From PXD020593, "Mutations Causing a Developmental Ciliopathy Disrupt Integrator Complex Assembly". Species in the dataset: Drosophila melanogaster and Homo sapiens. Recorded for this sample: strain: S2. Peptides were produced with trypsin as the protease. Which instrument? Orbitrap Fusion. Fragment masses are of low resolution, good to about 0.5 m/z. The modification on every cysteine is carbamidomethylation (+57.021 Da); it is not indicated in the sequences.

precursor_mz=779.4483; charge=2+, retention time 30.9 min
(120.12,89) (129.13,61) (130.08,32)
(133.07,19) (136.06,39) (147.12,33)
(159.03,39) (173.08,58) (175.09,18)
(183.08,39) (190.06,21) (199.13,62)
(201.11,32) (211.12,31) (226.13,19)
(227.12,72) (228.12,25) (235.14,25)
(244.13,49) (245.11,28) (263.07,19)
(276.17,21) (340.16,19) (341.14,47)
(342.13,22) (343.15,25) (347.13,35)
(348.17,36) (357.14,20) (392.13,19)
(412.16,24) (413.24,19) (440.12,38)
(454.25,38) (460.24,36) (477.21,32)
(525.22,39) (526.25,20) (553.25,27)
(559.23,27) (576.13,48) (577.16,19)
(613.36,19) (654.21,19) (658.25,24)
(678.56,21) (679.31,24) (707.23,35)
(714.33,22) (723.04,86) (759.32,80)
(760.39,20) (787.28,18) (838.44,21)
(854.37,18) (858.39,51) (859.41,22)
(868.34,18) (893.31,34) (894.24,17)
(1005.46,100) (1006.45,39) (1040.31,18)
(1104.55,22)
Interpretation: LPENVFVTVVIAEK (prob. 99%)
Mods: none | Formula: C73H120N16O21 | Precursor mass error: +0.4 ppm | Matched intensity: 42% | Backbone bonds with an ion: 13 of 13 | From protein: GH23568p (parvin, Q9VWD0) | Species: Drosophila melanogaster
Fragment annotation: 147.12: y(1) | 276.17: y(2) | 347.13: y(3) | 460.24: y(4) | 559.23: y(5) | 658.25: y(6) | 759.32: y(7) | 858.39: y(8) | 1005.46: y(9) | 1104.55: y(10) | 723.04: y(13) 2+ | 211.12: b(2) | 340.16: b(3) | 454.25: b(4) | 553.25: b(5) | 129.13: y(1)-H2O | 183.08: a(2) | 120.12: immonium F | 760.39: y(7) 13C | 859.41: y(8) 13C | 1006.45: y(9) 13C